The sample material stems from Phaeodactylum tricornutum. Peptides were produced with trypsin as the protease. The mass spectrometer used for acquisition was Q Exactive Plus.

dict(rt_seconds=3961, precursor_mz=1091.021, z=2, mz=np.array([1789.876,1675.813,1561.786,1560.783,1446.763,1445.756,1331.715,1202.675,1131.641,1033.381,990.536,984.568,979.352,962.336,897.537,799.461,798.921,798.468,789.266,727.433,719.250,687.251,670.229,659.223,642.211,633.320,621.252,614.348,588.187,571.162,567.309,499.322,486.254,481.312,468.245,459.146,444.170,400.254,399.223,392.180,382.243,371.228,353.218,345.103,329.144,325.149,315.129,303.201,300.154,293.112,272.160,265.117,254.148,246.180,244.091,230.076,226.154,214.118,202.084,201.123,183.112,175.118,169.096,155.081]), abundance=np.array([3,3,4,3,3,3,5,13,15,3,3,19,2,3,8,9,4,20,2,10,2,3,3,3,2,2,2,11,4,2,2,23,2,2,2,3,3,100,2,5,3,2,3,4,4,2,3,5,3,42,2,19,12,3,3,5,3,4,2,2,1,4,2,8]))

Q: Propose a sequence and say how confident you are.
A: YEVNDDNEAFSVALDVPGVK
Confidence: firm, 99%
Runners-up: none

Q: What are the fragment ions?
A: y2 = 246.180 | y3 = 303.201 | y4 = 400.254 | y5 = 499.322 | y6 = 614.348 | y7 = 727.433 | y8 = 798.468 | y9 = 897.537 | y10 = 984.568 | y11 = 1131.641 | y12 = 1202.675 | y13 = 1331.715 | y14 = 1445.756 | y15 = 1560.783 | y16 = 1675.813 | b2 = 293.112 | b3 = 392.180 | b5 = 621.252 | b8 = 979.352 | y4-H2O = 382.243 | b6-NH3 = 719.250 | b8-NH3 = 962.336 | a2 = 265.117 | internal PG = 155.081 | internal VN = 214.118 | internal ND = 230.076 | internal NE = 244.091 | internal VPG = 254.148 | internal ALD = 300.154 | internal NEA = 315.129 | internal VND = 329.144 | internal NDD = 345.103 | internal VPGV = 353.218 | internal SVAL = 371.228 | internal VALD = 399.223 | internal VNDD = 444.170 | internal NDDN = 459.146 | y14 M+1 = 1446.763 | y15 M+1 = 1561.786